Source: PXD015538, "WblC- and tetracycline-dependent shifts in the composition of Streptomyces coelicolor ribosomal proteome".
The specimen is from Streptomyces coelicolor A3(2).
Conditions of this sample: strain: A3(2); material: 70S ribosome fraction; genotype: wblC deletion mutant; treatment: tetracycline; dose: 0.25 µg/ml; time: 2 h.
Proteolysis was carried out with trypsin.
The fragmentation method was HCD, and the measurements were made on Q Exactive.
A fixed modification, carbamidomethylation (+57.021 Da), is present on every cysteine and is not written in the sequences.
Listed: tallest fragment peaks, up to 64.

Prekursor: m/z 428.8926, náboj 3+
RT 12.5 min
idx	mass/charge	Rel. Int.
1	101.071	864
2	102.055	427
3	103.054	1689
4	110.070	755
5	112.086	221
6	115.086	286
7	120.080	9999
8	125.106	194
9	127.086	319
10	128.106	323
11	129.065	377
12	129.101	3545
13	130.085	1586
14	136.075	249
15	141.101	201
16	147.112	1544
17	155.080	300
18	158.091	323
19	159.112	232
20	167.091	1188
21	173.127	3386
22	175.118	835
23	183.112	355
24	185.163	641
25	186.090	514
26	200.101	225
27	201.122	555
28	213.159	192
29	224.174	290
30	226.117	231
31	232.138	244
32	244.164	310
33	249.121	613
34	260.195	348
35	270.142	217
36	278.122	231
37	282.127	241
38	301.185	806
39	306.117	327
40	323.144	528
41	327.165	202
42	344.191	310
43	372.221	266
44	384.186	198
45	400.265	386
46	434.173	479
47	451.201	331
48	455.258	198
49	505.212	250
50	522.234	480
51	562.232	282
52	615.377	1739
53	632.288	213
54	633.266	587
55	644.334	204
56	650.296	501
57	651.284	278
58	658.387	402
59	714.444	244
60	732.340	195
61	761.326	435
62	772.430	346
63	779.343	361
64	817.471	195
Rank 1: unassigned